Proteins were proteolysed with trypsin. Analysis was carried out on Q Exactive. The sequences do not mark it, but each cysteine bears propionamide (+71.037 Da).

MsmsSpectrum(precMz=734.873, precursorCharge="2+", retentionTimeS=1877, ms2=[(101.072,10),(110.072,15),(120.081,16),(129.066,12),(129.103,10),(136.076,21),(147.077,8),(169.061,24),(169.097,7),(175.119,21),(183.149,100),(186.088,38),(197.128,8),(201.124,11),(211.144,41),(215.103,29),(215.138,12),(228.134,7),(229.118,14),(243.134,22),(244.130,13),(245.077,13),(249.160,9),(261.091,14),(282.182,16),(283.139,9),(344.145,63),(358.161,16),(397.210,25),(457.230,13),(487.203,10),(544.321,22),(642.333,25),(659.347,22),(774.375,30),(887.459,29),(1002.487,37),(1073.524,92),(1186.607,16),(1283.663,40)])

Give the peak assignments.
175.12: y(1) +R, 544.32: y(4) +LQQ, 659.35: y(5) +D, 774.38: y(6) +D, 887.46: y(7) +I, 1002.49: y(8) +D, 1073.52: y(9) +A, 1186.61: y(10) +I, 1283.66: y(11) +P, 642.33: y(11)²⁺, 186.09: b(2) +GQ, 283.14: b(3) +P, 169.06: b(2)-NH3, 183.15: PI-CO internal, 201.12: DI-CO internal, 211.14: PI internal, 229.12: DI internal, 282.18: PIA internal, 344.15: DID internal, 397.21: PIAD internal, 457.23: IDDL internal, 101.07: imm. Q

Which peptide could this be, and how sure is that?
* GQPIADIDDLQQR: firm

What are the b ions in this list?
b2 and b3.

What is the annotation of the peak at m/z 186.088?
You are looking at b(2) at m/z 186.088, which corresponds to the first 2 residues (GQ), charge 1+.